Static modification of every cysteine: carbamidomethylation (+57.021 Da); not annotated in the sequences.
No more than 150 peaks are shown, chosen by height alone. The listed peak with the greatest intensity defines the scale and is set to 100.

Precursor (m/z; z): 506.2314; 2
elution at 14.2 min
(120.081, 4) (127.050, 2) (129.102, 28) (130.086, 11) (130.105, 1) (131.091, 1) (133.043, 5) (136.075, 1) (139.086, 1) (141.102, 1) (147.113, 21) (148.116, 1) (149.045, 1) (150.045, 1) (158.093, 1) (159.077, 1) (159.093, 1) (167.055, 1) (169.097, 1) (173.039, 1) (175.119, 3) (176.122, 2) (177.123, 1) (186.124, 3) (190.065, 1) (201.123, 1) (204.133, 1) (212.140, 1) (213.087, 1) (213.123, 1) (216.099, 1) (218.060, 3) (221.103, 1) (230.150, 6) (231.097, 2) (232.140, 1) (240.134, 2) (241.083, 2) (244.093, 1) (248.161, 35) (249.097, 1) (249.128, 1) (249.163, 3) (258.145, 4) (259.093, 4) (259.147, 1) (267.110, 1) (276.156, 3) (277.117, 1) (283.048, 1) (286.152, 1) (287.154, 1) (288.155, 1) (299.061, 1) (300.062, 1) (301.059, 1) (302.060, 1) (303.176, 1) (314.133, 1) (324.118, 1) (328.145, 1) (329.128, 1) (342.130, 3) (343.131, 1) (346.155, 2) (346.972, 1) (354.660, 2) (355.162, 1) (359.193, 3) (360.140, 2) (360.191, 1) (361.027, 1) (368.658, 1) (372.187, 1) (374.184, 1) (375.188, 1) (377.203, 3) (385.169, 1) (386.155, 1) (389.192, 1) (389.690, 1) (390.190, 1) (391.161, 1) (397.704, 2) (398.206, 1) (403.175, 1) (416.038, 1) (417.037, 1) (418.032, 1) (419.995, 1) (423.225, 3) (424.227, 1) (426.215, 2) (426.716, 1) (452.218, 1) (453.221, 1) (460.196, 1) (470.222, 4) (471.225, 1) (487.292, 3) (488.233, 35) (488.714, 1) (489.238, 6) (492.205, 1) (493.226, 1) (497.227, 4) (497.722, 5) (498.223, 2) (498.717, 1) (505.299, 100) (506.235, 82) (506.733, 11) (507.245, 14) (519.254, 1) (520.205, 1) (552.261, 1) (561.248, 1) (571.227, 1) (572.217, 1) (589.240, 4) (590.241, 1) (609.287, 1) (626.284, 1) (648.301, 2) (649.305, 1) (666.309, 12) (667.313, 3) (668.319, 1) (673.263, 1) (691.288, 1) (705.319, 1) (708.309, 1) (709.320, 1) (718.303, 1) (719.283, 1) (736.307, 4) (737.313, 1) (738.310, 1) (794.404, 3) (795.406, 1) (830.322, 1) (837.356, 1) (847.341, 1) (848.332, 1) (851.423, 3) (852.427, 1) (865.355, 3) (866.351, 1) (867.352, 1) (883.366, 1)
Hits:
1. CGKGGEFEK [firm]
Modified residues: only the fixed ones
Formula: C42H66N12O15S
Calculated monoisotopic mass: 1010.4491 Da
Source protein: MACPF domain-containing protein (A0A8C4EN75)
Neutral mass: 1010.448 Da
Marked peaks: 147.113 y1 +K, 276.156 y2 +E, 423.225 y3 +F, 552.261 y4 +E, 609.287 y5 +G, 666.309 y6 +G, 794.404 y7 +K, 397.704 y7^2+, 851.423 y8 +G, 426.215 y8^2+, 218.060 b2 +CG, 346.155 b3 +K, 403.175 b4 +G, 460.196 b5 +G, 589.240 b6 +E, 736.307 b7 +F, 368.658 b7^2+, 865.355 b8 +E, 129.102 y1-H2O, 130.086 y1-NH3, 258.145 y2-H2O, 648.301 y6-H2O, 389.192 y7-NH3^2+, 328.145 b3-H2O, 329.128 b3-NH3, 385.169 b4-H2O, 386.155 b4-NH3, 571.227 b6-H2O, 572.217 b6-NH3, 718.303 b7-H2O, 719.283 b7-NH3, 360.140 b7-NH3^2+, 847.341 b8-H2O, 848.332 b8-NH3, 133.043 a1, 190.065 a2, 561.248 a6, 708.309 a7, 837.356 a8, 497.227 precursor-H2O^2+, 497.722 precursor-NH3^2+, 506.235 precursor^2+, 244.093 int GGE, 372.187 int KGGE, 391.161 int GGEF, 120.081 imm(F), 130.105 y1-H2O 13C, 131.091 y1-NH3 13C, 148.116 y1 13C, 259.147 y2-H2O 13C, 389.690 y7-NH3^2+ 13C, 390.190 y7-NH3^2+ 13C2, 398.206 y7^2+ 13C, 424.227 y3 13C, 426.716 y8^2+ 13C, 498.223 precursor-NH3^2+ 13C, 506.733 precursor^2+ 13C, 590.241 b6 13C, 649.305 y6-H2O 13C, 667.313 y6 13C, 668.319 y6 13C2, 737.313 b7 13C, 738.310 b7 13C2, 795.406 y7 13C, 852.427 y8 13C, 866.351 b8 13C, 867.352 b8 13C2

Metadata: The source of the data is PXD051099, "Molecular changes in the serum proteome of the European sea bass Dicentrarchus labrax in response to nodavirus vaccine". The sample was obtained from Dicentrarchus labrax. The sample: material: blood serum. Digestion was done with trypsin. Spectra from Orbitrap Exploris 480.